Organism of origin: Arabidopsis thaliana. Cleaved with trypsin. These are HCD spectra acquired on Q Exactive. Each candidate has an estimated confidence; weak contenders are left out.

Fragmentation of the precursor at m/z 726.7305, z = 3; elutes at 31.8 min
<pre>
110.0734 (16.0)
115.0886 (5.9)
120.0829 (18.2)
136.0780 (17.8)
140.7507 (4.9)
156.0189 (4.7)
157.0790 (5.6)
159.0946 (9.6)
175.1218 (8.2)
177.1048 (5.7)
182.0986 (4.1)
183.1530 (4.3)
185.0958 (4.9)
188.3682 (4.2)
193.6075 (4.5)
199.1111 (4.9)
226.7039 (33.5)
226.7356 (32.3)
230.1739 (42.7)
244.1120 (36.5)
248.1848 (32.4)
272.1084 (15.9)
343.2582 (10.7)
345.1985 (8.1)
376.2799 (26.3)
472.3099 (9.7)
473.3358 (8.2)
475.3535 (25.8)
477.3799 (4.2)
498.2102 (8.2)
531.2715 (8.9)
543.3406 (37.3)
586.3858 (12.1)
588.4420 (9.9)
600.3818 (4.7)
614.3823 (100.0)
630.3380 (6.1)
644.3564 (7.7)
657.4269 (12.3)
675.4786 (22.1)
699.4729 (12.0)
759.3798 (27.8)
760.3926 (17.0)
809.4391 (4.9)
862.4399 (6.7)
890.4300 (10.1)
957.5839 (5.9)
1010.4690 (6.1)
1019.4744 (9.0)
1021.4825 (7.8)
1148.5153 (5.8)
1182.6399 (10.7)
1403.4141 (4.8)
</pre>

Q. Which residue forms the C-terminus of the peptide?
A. Residue: lysine (K).

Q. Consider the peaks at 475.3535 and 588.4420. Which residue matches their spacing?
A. They sit 113.0885 apart, and that matches leucine or isoleucine (L/I) (residue mass 113.0841).

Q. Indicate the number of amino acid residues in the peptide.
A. Number of residues: 16.

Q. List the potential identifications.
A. (+229.16)-GEDIDMEEAGNISIVK(+229.16), 99%

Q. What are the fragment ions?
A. 376.2799 is y1 +K(+229.16) | 475.3535 is y2 +V | 588.4420 is y3 +I | 675.4786 is y4 +S | 531.2715 is b3 +(+229.16)-GED | 644.3564 is b4 +I | 759.3798 is b5 +D | 890.4300 is b6 +M | 1019.4744 is b7 +E | 1148.5153 is b8 +E | 862.4399 is a6 | 230.1739 is intact tag | 760.3926 is b5 iso1

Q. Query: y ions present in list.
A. y1, y2, y3 and y4.

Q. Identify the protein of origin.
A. Cytochrome P450 71B2 (CYP71B2, O65788), residues 475 to 490; number of other genes with the same peptide: 3.

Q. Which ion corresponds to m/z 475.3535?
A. The peak at m/z 475.3535 belongs to y2, i.e. the last 2 residues (VK), charge 1+.